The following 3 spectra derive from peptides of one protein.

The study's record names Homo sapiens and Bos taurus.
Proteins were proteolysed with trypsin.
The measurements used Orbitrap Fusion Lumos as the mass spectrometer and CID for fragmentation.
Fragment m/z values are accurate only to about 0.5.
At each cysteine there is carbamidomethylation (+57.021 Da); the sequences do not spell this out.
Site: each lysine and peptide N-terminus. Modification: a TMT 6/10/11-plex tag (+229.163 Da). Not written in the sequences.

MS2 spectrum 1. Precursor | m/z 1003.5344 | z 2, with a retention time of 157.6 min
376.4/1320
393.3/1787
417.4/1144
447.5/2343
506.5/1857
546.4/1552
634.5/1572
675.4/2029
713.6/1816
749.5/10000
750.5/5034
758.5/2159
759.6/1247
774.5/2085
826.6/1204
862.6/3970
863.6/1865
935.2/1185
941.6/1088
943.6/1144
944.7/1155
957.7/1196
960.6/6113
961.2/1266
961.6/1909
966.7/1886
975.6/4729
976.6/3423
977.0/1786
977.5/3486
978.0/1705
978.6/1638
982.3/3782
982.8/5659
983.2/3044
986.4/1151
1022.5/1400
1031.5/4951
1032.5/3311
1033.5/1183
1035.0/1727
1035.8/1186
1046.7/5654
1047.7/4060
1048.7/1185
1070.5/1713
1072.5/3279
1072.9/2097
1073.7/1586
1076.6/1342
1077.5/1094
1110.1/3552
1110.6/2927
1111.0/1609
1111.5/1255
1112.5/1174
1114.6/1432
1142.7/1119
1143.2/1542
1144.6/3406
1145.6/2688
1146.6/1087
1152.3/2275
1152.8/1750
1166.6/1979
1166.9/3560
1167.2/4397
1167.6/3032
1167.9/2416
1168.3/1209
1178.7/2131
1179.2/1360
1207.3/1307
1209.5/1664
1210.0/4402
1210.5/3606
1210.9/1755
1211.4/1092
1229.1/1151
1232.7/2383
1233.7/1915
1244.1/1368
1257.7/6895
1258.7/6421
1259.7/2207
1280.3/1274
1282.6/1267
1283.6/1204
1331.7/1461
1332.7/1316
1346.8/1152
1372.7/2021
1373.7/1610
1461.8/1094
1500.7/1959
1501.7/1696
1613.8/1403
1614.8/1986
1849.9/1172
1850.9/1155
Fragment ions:
ion	m/z
y3+	417.4
y4+	546.4
y5+	675.4
y6+	774.5
y7+	960.6
y8+	1031.5
y9+	1144.6
y10+	1257.7
y11+	1372.7
y12+	1500.7
y13+	1613.8
b1+	393.3
b2+	506.5
b3+	634.5
b4+	749.5
b5+	862.6
b6+	975.6
b7+	1046.7
b8+	1232.7
b9+	1331.7
b6-H2O+	957.7
b4+ isotope	750.5
b5+ isotope	863.6
b6+ isotope	976.6
y8+ isotope	1032.5
b7+ isotope	1047.7
y9+ isotope	1145.6
b8+ isotope	1233.7
y10+ isotope	1258.7
b9+ isotope	1332.7
y11+ isotope	1373.7
y12+ isotope	1501.7
Suggested sequence: YLQDLLAWVEENQR (probable)

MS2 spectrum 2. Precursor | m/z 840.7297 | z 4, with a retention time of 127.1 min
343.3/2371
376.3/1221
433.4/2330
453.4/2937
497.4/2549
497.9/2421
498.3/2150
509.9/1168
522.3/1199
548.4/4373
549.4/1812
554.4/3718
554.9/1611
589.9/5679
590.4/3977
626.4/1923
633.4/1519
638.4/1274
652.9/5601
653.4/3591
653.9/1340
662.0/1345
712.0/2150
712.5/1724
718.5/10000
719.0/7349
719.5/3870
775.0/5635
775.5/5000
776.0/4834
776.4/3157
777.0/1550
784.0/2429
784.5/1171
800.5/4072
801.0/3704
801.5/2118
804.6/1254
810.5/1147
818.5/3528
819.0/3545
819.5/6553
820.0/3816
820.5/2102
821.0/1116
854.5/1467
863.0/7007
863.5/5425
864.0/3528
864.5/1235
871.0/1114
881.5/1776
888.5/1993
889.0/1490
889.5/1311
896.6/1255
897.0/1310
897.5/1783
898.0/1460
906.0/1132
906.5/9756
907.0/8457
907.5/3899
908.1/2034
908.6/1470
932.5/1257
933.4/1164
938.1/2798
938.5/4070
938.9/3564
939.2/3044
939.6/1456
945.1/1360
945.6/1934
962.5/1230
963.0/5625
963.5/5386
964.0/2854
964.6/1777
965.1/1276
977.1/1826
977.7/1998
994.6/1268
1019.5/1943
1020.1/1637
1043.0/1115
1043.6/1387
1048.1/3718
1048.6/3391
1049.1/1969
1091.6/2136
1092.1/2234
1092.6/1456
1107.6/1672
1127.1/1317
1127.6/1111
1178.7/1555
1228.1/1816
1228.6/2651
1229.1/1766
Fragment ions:
ion	m/z
y1+	376.3
y2+	433.4
y3+	548.4
y13++	963.0
y14++	1019.5
y15++	1048.1
y16++	1091.6
y17++	1127.1
b3+	497.4
b7+	881.5
b8+	994.6
b10+	1178.7
b13++	718.5
b14++	775.0
b15++	818.5
b19++	1043.0
b22++	1228.1
b9+ or b20++	1107.6
y3+ isotope	549.4
Suggested sequence: APVPASELLASGILSSSQFEQLKDGK (confident)

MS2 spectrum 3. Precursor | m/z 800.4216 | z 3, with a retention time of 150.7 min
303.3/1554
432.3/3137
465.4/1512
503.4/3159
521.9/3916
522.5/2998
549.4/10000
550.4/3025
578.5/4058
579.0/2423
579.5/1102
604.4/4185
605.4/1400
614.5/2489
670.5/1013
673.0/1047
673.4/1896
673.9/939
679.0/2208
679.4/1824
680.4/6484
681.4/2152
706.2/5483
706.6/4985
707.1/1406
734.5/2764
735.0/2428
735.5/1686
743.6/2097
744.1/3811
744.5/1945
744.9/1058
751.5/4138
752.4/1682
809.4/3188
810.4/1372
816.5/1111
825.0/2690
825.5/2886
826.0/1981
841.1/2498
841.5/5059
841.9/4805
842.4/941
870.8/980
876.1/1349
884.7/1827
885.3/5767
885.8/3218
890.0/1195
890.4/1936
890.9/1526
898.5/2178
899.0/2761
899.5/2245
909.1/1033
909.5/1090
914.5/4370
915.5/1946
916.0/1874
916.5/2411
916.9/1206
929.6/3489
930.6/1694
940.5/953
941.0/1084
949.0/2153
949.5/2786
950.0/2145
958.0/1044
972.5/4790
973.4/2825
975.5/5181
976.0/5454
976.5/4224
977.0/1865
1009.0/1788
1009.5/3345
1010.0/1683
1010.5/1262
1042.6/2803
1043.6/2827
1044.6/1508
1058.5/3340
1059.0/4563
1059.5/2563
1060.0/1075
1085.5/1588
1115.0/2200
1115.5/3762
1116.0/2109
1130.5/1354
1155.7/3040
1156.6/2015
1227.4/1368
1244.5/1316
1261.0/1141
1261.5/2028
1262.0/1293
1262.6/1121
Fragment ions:
ion	m/z
y2+	303.3
y3+	432.3
y4+	503.4
y5+	604.4
y6+	751.5
y7+	914.5
y8+	1043.6
y9+	1130.5
y10+	1244.5
b4+	614.5
b6+	929.6
b7+	1042.6
b8+	1155.7
b10++	679.0
b11++	743.6
b12++	825.0
b13++	898.5
b14++	949.0
y5+ isotope	605.4
y6+ isotope	752.4
y7+ isotope	915.5
b6+ isotope	930.6
y8+ isotope	1044.6
b8+ isotope	1156.6
Suggested sequence: AVTIWELINSEYFTAEQR (confident)

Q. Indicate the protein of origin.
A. Plectin (PLEC, A0A3Q1MRS3, Bos taurus).